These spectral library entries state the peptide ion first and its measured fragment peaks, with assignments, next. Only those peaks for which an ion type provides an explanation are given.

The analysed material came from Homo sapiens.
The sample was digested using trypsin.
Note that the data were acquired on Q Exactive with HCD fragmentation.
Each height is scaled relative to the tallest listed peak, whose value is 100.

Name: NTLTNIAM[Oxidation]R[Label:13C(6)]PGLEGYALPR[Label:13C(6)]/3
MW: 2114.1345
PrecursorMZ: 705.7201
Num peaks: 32
136.076 31 immonium Y
171.113 6 int(GL)
185.129 6 int(IA)
187.144 19 int(TL-CO)
188.103 50 a2
197.130 10 int(TL-H2O)
198.088 23 b2-H2O
215.140 14 int(TL)
216.098 71 b2
228.134 7 int(NI)
261.166 19 y2-NH3
278.191 9 y2
301.187 6 a3
311.172 23 b3-H2O
329.181 17 b3
412.220 10 b4-H2O
430.229 9 b4
462.316 6 y4
526.257 7 b5-H2O
620.859 11 y11²⁺
682.394 14 y6
694.379 17 y12²⁺
697.900 51 y13-CH4SO²⁺
729.901 70 y13²⁺
786.445 21 y14²⁺
811.463 55 y15-CH4SO²⁺
843.465 35 y15²⁺
861.989 100 y16-CH4SO²⁺
893.989 75 y16²⁺
918.534 43 y17-CH4SO²⁺
950.532 32 y17²⁺
1078.585 14 y10
Chance of being right: 0.99

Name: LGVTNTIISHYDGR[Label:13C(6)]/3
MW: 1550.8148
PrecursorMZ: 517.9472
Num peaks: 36
110.072 37 immonium H
129.103 29 int(GV-CO)
136.076 21 immonium Y
143.118 20 a2
157.098 11 int(GV)
171.113 42 b2
173.129 19 int(VT-CO)
181.139 12 y1
187.145 27 int(TI-CO)
197.129 10 int(TI-H2O)
201.124 15 int(VT)
215.140 17 int(TI)
216.098 40 int(TN)
238.161 72 y2
258.145 8 int(GVT)
299.136 17 int(TNT-H2O)
317.146 22 int(TNT)
327.161 11 y5²⁺
329.183 11 int(NTI)
353.187 10 y3
370.675 15 y6²⁺
427.216 12 y7²⁺
483.758 13 y8²⁺
516.253 23 y4
534.280 12 y9²⁺
591.306 17 y10²⁺
633.317 12 y11-NH3²⁺
641.826 29 y11²⁺
653.312 25 y5
711.357 12 y13-NH3²⁺
719.871 10 y13²⁺
740.342 85 y6
853.429 100 y7
966.515 28 y8
1067.562 17 y9
1181.604 9 y10
Chance of being right: 0.99

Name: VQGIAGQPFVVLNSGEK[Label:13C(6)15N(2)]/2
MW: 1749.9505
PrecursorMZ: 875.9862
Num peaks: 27
101.071 12 immonium Q
120.081 15 immonium F
155.128 7 y1
171.113 12 int(GI)
185.130 7 int(IA)
186.089 18 int(QG)
211.108 12 b2-NH3
228.135 44 b2
242.152 11 int(GIA)
257.125 8 int(AGQ)
285.156 75 b3
299.172 14 int(QGI)
344.200 9 int(PFV)
370.246 23 a4
398.242 11 b4
428.220 10 y4
469.271 6 b5
542.264 19 y5
654.357 7 b7
655.353 27 y6
754.421 17 y7
1000.557 9 y9
1097.614 100 y10
1282.688 39 y12
1353.745 35 y13
1523.808 9 y15
1524.808 12 y15 13C
Chance of being right: 0.99

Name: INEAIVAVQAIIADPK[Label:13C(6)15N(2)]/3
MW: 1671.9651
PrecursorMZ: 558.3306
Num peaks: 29
101.072 14 immonium Q
137.117 6 y1-H2O
155.127 9 y1
157.134 5 int(AI-CO)
171.113 9 int(VA)
185.130 7 int(AI)
199.181 17 int(II-CO)
227.176 7 int(II)
228.134 11 b2
234.170 12 y2-H2O
244.093 7 int(NE)
252.180 100 y2
284.199 7 int(AIV)
299.173 6 int(AVQ)
300.155 5 int(IAD)
315.131 10 int(NEA)
357.178 6 b3
367.207 6 y3
411.189 7 b4-NH3
428.215 18 b4
438.246 10 y4
541.298 10 b5
551.327 17 y5
640.364 10 b6
664.406 13 y6
711.403 9 b7
735.447 19 y7
846.473 7 y8-NH3
863.508 9 y8
Chance of being right: 0.99

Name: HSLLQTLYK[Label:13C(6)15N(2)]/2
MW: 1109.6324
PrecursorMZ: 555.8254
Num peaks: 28
101.072 11 immonium Q
110.072 100 immonium H
136.076 28 immonium Y
137.117 17 y1-H2O
155.128 27 y1
183.111 4 int(SL-H2O)
187.144 12 int(TL-CO)
197.129 5 int(TL-H2O)
201.125 4 int(SL)
215.139 9 int(TL)
225.099 31 b2
242.150 7 int(LQ)
290.164 6 b5²⁺
300.180 7 y2-H2O
318.191 32 y2
331.684 5 b6-H2O²⁺
338.183 6 b3
340.693 5 b6²⁺
451.266 9 b4
546.819 27 precursor-H2O²⁺
579.323 8 b5
660.373 6 y5
662.362 15 b6-H2O
680.369 9 b6
773.457 8 y6
793.452 6 b7
886.543 13 y7
973.585 20 y8
Chance of being right: 0.99

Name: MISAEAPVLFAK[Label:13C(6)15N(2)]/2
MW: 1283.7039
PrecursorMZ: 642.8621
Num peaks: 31
102.056 5 immonium E
104.054 23 immonium M
120.081 16 immonium F
131.082 5 int(SA-CO)
137.117 5 y1-H2O
155.127 8 y1
159.077 8 int(SA)
169.098 3 int(AP)
169.134 7 int(PV-CO)
173.130 4 int(IS-CO)
197.129 7 int(PV)
201.088 3 int(AE)
201.125 7 int(IS)
217.138 100 a2
226.166 4 y2
245.133 19 b2
272.126 3 int(AEA)
288.120 6 int(SAE)
310.214 6 int(PVL)
332.165 4 b3
359.157 4 int(SAEA)
373.236 8 y3
385.194 3 b4-H2O
457.282 6 int(PVLF)
486.321 9 y4
528.317 5 int(PVLFA)
682.439 21 y6
753.476 13 y7
882.519 10 y8
953.549 6 y9
1040.591 34 y10
Chance of being right: 0.99